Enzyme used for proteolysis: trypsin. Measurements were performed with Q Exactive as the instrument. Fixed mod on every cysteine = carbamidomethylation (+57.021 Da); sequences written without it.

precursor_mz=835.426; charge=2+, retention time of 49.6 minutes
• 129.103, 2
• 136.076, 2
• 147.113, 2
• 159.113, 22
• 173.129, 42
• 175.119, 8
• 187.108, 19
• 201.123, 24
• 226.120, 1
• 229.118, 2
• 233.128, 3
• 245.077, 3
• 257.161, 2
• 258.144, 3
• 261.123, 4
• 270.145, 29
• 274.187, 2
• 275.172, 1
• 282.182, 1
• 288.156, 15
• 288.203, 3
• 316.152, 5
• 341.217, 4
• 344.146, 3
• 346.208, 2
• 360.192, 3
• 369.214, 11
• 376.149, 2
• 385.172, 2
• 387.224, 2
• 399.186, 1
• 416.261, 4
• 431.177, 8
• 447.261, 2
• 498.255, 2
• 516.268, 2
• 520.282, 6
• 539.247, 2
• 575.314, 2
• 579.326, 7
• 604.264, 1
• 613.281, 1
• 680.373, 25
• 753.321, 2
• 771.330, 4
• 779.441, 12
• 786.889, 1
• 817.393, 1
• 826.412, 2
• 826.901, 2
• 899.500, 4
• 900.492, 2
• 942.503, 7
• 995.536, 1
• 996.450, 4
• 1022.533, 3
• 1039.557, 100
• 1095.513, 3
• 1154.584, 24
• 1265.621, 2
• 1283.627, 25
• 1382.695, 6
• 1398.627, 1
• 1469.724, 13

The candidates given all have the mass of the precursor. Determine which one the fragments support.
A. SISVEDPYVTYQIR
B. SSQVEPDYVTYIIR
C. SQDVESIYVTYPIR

Option A, SISVEDPYVTYQIR.

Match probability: 99%
Marked peaks:
175.119,y1
288.203,y2
416.261,y3
579.326,y4
680.373,y5
779.441,y6
942.503,y7
1039.557,y8
520.282,y8²⁺
1154.584,y9
1283.627,y10
1382.695,y11
1469.724,y12
201.123,b2
288.156,b3
387.224,b4
516.268,b5
1022.533,y8-NH3
1265.621,y10-H2O
270.145,b3-H2O
369.214,b4-H2O
498.255,b5-H2O
613.281,b6-H2O
173.129,a2
159.113,SV-CO internal
187.108,SV internal
229.118,VE internal
233.128,PY-CO internal
245.077,ED internal
261.123,PY internal
316.152,SVE internal
344.146,VED internal
360.192,PYV internal
376.149,DPY internal
431.177,SVED internal
136.076,imm Y